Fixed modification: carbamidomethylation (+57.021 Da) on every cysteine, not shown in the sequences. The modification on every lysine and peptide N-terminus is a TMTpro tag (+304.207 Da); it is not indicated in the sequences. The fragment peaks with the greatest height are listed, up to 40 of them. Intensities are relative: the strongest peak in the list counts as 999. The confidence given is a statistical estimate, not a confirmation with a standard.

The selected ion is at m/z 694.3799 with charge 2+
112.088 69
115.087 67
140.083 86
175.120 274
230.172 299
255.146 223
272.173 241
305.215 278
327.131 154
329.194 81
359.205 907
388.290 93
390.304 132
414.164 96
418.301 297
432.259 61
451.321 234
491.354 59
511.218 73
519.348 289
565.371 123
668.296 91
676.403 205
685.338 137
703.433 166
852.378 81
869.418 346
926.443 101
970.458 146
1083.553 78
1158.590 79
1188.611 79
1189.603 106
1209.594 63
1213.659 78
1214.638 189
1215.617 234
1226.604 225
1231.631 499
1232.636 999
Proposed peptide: LTPSPNDSPR
Reliability: 0.99
PTMs: only the fixed ones
Elemental formula: C53[13C]7H99N15[15N]2O20
Precursor mass error: +1.8 ppm
Explained intensity: 48%
Backbone bonds with an ion: 6 of 9
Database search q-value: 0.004
Protein: T-box brain protein 1 (Tbr1, Q64336)
Observed mass: 1386.745 Da
Order taken from the database: P3-S4, P5-D7
Identified fragments:
- 359.205: y3+
- 869.418: y8+
- 418.301: b1+
- 519.348: b2+
- 305.215: tag ion
- 175.120: y1+
- 272.173: y2+
- 255.146: y2-NH3+
- 703.433: b4+
- 327.131: int(PND)
- 970.458: y9+
- 390.304: a1+
- 414.164: int(SPND)
- 668.296: y6-NH3+
- 511.218: int(PSPND)
- 112.088: Imm-R-NH3
- 491.354: a2+

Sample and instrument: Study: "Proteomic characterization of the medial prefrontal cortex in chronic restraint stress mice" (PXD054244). The sample was taken from Mus musculus. The digesting enzyme was trypsin. For these measurements the instrument was Orbitrap Fusion Lumos.